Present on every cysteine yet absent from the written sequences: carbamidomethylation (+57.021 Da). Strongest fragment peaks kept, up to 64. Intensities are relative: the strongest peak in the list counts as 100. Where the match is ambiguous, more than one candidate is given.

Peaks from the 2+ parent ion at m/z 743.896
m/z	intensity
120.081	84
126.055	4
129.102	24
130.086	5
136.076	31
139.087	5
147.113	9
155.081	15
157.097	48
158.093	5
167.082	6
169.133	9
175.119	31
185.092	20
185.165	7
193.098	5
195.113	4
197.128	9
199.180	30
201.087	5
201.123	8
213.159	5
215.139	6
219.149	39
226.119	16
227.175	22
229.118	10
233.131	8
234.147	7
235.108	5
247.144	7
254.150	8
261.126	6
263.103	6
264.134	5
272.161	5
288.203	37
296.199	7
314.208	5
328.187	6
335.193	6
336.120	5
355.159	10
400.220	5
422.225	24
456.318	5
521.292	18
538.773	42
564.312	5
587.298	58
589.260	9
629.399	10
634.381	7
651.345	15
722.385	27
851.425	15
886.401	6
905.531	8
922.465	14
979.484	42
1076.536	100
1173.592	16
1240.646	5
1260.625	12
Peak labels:
m/z 120.081: F immonium
m/z 155.081: int(PG)
m/z 157.097: int(SP-CO)
m/z 158.093: y1-NH3
m/z 167.082: int(SP-H2O)
m/z 175.119: y1
m/z 185.092: int(SP)
m/z 195.113: int(PP)
m/z 199.180: a2
m/z 201.087: int(AE)
m/z 201.123: int(LS)
m/z 226.119: int(PGA)
m/z 227.175: b2
m/z 235.108: int(SF)
m/z 288.203: y2
m/z 296.199: b3-H2O
m/z 314.208: b3
m/z 355.159: int(PGAE)
m/z 400.220: y3-NH3
m/z 538.773: y10^2
m/z 564.312: y4
m/z 587.298: y11^2
m/z 651.345: y5
m/z 722.385: y6
m/z 851.425: y7
m/z 922.465: y8
m/z 979.484: y9
m/z 1076.536: y10
m/z 1173.592: y11
m/z 1260.625: y12
Peptide: LLSPPGAEASFELR (0.99)
Mods: none | Molecular formula: C67H107N17O21 | Theoretical neutral mass: 1485.7827 Da | Cleavages seen: 11 of 13 | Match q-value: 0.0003 | Neutral mass: 1485.777 Da | Residues the ladder does not order: F11-E12

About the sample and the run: For digestion, trypsin was used. Analysis was carried out on Q Exactive.